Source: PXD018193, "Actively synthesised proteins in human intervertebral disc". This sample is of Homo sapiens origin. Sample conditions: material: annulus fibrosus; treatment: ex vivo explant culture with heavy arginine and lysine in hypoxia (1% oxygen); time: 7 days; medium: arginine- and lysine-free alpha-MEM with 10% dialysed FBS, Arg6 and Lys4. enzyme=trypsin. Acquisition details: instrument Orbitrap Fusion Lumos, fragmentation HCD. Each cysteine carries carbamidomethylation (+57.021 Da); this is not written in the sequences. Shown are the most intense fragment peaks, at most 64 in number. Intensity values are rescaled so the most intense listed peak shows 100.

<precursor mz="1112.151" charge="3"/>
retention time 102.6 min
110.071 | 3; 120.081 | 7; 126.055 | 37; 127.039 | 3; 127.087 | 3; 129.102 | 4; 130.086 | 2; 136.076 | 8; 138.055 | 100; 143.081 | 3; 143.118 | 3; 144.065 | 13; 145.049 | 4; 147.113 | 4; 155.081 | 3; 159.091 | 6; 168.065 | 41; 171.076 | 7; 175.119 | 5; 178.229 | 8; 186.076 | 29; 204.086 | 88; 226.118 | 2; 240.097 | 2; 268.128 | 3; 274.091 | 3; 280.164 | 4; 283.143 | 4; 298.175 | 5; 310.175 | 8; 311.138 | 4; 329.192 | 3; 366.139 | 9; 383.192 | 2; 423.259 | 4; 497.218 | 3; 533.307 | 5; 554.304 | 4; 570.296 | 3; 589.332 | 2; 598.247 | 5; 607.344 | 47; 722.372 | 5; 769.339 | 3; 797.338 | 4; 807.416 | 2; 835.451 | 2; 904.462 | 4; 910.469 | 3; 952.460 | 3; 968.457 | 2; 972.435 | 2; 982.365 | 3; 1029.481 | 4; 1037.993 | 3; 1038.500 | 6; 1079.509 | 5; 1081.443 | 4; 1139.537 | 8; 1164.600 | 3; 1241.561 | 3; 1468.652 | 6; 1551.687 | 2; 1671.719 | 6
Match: YFWYHN(HexNAc3Hex4)DTLLDPSLYK selected as M+2, 90%
Modified residues: an N-glycan of composition HexNAc3Hex4 on N6
Share of listed intensity explained: 73%
Bond coverage: 9 of 15
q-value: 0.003
From protein: Cartilage intermediate layer protein 1 (CILP, O75339)
Protein's organism: Homo sapiens
Order taken from the database: Y1-F2, Y4-H5, N6-L9, P12-S13
Fragment annotation: H immonium at 110.071, F immonium at 120.081, y1-H2O at 129.102, y1-NH3 at 130.086, Y immonium at 136.076, HexNAc fragment oxonium at 138.055, HexNAc fragment oxonium at 144.065, y1 at 147.113, W immonium at 159.091, HexNAc-2H2O oxonium at 168.065, HexNAc-H2O oxonium at 186.076, HexNAc oxonium at 204.086, internal PSL-H2O at 280.164, a2 at 283.143, internal PSL at 298.175, y2 at 310.175, b2 at 311.138, HexHexNAc oxonium at 366.139, y3 at 423.259, b3 at 497.218, y5-H2O at 589.332, y5 at 607.344, y6 at 722.372, a5 at 769.339, b5 at 797.338, y7 at 835.451, Y0^2+ at 1037.993, Y0^2+ iso1 at 1038.500, Y1^2+ at 1139.537, b11 at 1468.652